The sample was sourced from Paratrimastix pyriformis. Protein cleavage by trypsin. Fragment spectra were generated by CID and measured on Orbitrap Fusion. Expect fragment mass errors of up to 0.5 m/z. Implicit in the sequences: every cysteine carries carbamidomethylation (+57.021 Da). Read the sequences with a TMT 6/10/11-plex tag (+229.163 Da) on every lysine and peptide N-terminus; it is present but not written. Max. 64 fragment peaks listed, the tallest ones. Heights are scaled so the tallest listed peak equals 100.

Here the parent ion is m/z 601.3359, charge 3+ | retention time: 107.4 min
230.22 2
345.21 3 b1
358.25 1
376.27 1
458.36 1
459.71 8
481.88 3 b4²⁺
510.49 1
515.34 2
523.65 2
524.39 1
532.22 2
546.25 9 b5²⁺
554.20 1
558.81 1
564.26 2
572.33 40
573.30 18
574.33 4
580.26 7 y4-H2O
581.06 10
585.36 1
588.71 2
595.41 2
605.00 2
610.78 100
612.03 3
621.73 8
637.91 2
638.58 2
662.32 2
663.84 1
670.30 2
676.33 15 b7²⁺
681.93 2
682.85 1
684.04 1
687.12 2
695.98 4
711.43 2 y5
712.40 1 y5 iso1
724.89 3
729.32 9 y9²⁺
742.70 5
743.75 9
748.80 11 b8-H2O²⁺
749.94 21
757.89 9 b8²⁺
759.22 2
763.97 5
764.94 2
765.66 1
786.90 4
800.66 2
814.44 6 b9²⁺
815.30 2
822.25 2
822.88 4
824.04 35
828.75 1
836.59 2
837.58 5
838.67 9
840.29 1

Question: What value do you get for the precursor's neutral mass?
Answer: 1800.986 Da, from (m/z − 1.00728) × 3.

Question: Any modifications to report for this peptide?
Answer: Negative.

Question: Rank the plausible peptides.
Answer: DMKEEIFYLR
ID confidence: 0.99